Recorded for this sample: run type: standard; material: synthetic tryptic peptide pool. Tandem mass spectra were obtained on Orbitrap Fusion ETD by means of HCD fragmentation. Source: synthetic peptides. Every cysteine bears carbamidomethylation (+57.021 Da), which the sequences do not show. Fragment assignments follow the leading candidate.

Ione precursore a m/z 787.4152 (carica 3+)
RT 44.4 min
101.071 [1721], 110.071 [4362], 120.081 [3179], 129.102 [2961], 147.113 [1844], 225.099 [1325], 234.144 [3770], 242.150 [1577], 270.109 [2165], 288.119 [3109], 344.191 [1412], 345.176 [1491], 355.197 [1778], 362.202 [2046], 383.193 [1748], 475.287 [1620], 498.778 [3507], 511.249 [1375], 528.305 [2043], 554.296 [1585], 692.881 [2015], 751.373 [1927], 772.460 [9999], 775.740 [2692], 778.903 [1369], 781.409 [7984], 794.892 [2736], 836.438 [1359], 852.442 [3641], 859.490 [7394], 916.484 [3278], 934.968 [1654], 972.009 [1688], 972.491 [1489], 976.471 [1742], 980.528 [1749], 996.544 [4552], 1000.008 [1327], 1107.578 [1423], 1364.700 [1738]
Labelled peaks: y(7) 772.460, p-H2O 3+ 781.409, y(8) 859.490, y(9) 996.544, imm(H) 110.071, y(2) 234.144, y(15) 2+ 852.442, y(9) 2+ 498.778, y(16) 2+ 916.484, imm(F) 120.081, b(3) 288.119, y(1)-H2O 129.102, b(14) 2+ 794.892, b(3)-H2O 270.109, y(3) 362.202, y(12) 2+ 692.881, b(13) 2+ 751.373, y(1) 147.113, y(17) 2+ 980.528, b(4)-H2O 383.193, b(9) 976.471, b(12) 1364.700, imm(Q) 101.071, y(17)-NH3 2+ 972.009, b(17)-NH3 2+ 934.968, y(4) 475.287, y(10)-NH3 2+ 554.296, int. LQ 242.150, y(3)-NH3 345.176, b(20) 2+ 1107.578, y(3)-H2O 344.191, b(5)-H2O 511.249, y(14) 2+ 778.903, b(18) 2+ 1000.008, int. HS 225.099
Putative peptide: EGTLQKFGDFLQHSPSILQSK
Assignment confidence: confident, 99%
Other candidates: -
Modifications: none | Molecular formula: C106H166N28O33 | Explained intensity: 91% | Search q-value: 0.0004 | Stretches of unproven order: E1-T3, G8-D9, F10-Q12, P15-I17